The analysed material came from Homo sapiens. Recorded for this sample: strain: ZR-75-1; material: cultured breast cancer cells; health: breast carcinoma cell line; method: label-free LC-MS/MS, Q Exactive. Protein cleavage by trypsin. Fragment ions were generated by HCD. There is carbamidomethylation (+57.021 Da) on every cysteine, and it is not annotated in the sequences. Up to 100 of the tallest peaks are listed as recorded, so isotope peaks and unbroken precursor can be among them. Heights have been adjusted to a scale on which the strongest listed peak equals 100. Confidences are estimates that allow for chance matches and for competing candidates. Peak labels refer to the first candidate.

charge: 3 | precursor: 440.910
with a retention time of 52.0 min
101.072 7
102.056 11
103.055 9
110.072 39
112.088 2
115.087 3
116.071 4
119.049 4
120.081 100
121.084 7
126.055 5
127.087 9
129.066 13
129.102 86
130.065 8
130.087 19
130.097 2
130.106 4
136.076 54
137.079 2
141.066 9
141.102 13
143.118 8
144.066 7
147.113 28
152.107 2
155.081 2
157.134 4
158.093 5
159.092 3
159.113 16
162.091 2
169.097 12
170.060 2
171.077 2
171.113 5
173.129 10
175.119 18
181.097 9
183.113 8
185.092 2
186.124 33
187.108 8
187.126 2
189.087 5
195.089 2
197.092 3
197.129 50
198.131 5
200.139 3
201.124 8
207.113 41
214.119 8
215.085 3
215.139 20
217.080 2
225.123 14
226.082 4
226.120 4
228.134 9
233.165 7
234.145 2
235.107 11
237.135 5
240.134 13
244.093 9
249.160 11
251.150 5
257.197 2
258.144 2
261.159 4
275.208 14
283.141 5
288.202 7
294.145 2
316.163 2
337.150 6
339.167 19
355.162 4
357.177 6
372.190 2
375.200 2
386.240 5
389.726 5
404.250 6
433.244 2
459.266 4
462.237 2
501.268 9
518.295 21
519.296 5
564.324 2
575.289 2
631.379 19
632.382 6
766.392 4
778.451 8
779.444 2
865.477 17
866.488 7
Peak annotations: 102.056 is a1, 120.081 is immonium F, 121.084 is immonium F 13C, 129.102 is y1-18, 130.087 is y1-17, 147.113 is y1, 215.139 is a2, 225.123 is b2-18, 257.197 is y2-18, 275.208 is y2, 339.167 is b3-18, 357.177 is b3, 372.190 is int(NEK), 375.200 is int(FIN), 386.240 is y3-18, 389.726 is y6^2, 404.250 is y3, 433.244 is y7^2, 462.237 is int(SFIN), 501.268 is y4-17, 518.295 is y4, 519.296 is y4 13C, 631.379 is y5, 632.382 is y5 13C, 778.451 is y6, 865.477 is y7, 866.488 is y7 13C
Best candidate: ELNVSFINEKK (99%)
Molecular formula: C59H97N15O19
Intensity explained: 42%
Cleavages seen: 8 of 10
Protein match: Choline-phosphate cytidylyltransferase A (PCYT1A, P49585)
Position in protein: 229-239
Organism: Homo sapiens
Neutral mass: 1319.708 Da
Residues the ladder does not order: E1-N3